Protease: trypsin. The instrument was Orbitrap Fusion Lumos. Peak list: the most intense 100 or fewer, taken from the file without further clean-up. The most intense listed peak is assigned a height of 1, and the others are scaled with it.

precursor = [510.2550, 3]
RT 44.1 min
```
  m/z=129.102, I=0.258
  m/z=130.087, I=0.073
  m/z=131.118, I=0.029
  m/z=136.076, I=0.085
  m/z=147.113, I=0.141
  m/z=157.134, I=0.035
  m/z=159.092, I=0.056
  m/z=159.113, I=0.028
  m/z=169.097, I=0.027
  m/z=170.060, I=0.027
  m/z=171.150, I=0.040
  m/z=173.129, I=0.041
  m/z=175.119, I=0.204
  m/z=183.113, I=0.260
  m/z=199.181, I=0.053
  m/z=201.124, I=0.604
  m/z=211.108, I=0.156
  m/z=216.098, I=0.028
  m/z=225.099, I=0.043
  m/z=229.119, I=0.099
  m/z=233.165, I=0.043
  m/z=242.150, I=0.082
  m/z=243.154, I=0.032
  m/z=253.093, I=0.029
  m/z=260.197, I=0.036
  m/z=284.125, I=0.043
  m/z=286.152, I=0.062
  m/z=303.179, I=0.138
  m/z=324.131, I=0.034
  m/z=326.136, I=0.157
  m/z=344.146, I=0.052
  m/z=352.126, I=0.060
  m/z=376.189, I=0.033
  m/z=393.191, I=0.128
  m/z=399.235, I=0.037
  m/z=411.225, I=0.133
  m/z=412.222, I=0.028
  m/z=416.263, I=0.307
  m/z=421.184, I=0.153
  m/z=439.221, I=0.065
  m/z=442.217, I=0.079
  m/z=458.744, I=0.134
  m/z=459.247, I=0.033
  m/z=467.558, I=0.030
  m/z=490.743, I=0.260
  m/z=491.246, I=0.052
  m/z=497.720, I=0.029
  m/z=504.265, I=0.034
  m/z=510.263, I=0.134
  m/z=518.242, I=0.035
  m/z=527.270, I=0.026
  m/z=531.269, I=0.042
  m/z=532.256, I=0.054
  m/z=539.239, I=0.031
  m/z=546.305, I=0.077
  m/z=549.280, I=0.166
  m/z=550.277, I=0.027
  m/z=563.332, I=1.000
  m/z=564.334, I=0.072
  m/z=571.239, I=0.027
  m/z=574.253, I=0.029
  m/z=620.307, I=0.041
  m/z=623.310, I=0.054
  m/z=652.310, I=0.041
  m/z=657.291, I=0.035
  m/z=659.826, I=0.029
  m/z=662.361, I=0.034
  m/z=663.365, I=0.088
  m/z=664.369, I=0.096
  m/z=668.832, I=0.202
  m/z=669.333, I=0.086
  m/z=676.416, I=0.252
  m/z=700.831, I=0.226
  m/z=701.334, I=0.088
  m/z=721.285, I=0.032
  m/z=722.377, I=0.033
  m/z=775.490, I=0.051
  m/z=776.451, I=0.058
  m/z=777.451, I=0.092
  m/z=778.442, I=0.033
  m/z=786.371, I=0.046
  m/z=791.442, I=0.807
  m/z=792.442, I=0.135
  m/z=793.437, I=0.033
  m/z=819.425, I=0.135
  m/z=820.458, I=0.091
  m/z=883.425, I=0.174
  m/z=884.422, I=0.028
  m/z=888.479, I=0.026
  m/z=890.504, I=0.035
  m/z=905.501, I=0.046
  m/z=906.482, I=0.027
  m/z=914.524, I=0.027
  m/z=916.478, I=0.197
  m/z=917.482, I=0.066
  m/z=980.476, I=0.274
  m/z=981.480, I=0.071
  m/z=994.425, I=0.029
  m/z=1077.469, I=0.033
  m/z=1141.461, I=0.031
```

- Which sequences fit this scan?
  KPADHPPYSEM[+15.9949]IK (0.99)

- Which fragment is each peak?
  129.10,y1-H2O
130.09,y1-NH3
136.08,imm(Y)
147.11,y1
260.20,y2
412.22,b4
442.22,y7²⁺
458.74,y8-CH4SO²⁺
459.25,y8-CH4SO²⁺+i
467.56,y12³⁺
490.74,y8²⁺
491.25,y8²⁺+i
531.27,b5-H2O
532.26,b5-NH3
549.28,b5
620.31,y11-CH4SO²⁺
623.31,y5
652.31,y11²⁺
668.83,y12-CH4SO²⁺
669.33,y12-CH4SO²⁺+i
700.83,y12²⁺
701.33,y12²⁺+i
722.38,y6-CH4SO
786.37,y6
819.43,y7-CH4SO
883.43,y7
884.42,y7+i
916.48,y8-CH4SO
917.48,y8-CH4SO+i
980.48,y8
981.48,y8+i